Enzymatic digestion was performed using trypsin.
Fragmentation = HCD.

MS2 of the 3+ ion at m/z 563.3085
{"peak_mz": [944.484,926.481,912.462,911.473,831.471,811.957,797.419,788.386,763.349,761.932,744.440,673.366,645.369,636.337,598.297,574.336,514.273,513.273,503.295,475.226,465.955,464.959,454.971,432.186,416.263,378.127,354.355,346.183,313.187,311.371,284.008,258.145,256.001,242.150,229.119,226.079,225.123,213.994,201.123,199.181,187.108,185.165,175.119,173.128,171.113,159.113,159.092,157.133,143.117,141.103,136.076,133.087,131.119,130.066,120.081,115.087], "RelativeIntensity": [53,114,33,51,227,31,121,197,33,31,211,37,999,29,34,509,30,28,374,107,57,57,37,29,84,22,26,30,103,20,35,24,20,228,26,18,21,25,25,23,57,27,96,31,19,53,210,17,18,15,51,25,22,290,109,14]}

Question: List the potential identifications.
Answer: {"LQALTSGWSVAASLQR": "99%"}

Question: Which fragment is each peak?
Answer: 175.12 y1, 416.26 y3, 503.30 y4, 574.34 y5, 645.37 y6, 744.44 y7, 831.47 y8, 242.15 b2, 313.19 b3, 944.48 b9, 225.12 b2-NH3, 926.48 b9-H2O, 143.12 internal-VA-CO, 159.11 internal-SV-CO, 171.11 internal-VA, 173.13 internal-SL-CO, 187.11 internal-SV, 201.12 internal-SL, 258.15 internal-SVA, 432.19 internal-TSGW, 159.09 immonium W

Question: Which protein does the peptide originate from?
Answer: Fanconi anemia group A protein (FANCA, O15360), residues 1056 to 1071.

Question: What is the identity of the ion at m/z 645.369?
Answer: Identity of m/z 645.369: y6 - the last 6 residues (AASLQR), charge 1+.